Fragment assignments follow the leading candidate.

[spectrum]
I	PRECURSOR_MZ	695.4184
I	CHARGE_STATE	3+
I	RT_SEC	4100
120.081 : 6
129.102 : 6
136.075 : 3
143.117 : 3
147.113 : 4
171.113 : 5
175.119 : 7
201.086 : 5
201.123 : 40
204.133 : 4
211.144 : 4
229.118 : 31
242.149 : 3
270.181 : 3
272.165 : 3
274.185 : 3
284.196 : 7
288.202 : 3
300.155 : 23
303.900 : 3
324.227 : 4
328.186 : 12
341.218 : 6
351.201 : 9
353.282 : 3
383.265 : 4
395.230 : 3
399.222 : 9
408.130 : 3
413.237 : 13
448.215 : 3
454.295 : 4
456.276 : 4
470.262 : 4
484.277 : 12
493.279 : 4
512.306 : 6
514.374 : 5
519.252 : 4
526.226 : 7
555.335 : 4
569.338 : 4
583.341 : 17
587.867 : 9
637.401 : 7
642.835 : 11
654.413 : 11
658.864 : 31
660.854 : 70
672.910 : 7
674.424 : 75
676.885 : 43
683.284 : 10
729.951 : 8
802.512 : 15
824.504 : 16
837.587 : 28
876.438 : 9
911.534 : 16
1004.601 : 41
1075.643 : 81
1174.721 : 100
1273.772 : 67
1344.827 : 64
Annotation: 147.113 y_1; 204.133 y_2; 351.201 y_3; 674.424 y_6; 802.512 y_7; 1004.601 y_9; 1075.643 y_10; 1174.721 y_11; 587.867 y_11++; 1273.772 y_12; 637.401 y_12++; 1344.827 y_13; 672.910 y_13++; 229.118 b_2; 328.186 b_3; 399.222 b_4; 129.102 y_1-H2O; 201.123 a_2; 143.117 internal-VA-CO; 171.113 internal-VA; 201.086 internal-AE; 211.144 internal-PL; 270.181 internal-AVV; 284.196 internal-LVA; 300.155 internal-VAE; 324.227 internal-PLI; 341.218 internal-AVVA; 383.265 internal-VIAV; 413.237 internal-LVAE; 120.081 immonium F
Ranked matches:
#1 DLVAEVIAVVATTKPLIFGK (prob. 99%)
Mods: none | Chemical formula: C98H166N22O27 | Bonds covered: 13 of 19 | Residues whose order the peaks leave open: D1-L2, E5-I7, P15-I17

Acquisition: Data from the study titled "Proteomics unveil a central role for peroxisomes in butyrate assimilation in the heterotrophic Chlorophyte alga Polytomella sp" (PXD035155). This one is from Polytomella sp. SAG 198.80. Conditions of this sample: strain: SAG 198.80; material: cells; medium: HAP medium with acetate (1 gC/L); time: exponential growth phase. Proteolysis: trypsin. The spectra were recorded on Q Exactive HF.